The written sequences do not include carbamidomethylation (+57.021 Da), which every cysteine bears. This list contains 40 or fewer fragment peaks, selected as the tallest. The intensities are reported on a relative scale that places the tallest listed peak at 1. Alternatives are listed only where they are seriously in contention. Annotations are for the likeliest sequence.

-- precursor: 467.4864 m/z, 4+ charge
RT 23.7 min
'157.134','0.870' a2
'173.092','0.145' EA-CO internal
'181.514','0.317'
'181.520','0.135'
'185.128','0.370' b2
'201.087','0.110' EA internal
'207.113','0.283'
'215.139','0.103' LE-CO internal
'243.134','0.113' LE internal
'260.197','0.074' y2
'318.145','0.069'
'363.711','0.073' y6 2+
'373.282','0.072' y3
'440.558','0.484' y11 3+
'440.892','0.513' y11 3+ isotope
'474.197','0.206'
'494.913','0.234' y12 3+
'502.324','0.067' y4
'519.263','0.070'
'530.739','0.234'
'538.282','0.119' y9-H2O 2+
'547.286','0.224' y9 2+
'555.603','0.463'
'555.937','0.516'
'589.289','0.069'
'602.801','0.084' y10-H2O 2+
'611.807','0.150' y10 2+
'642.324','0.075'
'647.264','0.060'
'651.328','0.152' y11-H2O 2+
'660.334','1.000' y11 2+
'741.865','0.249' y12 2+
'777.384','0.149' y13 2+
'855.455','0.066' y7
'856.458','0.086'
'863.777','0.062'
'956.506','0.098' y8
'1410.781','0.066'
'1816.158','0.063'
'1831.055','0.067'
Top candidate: ALEAYPEHTESHELLK - 0.99
Mods: none
Chemical formula: C83H127N21O28
Share of listed intensity explained: 66%
Cleavages seen: 12 of 15
Neutral mass: 1865.916 Da

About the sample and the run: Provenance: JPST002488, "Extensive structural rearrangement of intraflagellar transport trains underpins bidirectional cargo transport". Biological source: Chlamydomonas reinhardtii. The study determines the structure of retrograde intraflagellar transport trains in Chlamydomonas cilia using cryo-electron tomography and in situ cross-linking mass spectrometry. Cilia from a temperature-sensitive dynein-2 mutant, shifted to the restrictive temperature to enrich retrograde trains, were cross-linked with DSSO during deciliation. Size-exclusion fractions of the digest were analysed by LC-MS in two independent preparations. Experimental condition: strain: CC-4422 (dhc1b-3, mt+); genotype: dhc1b-3 temperature-sensitive dynein-2 heavy chain mutant; material: cilia; treatment: 34 °C for 10 hours, in situ DSSO cross-linking; medium: Tris-acetate-phosphate (TAP); extract: DSSO cross-linked peptides, size exclusion chromatography fraction; fraction: SEC C4. Enzymatic digestion was performed using trypsin. Recorded on Orbitrap Eclipse.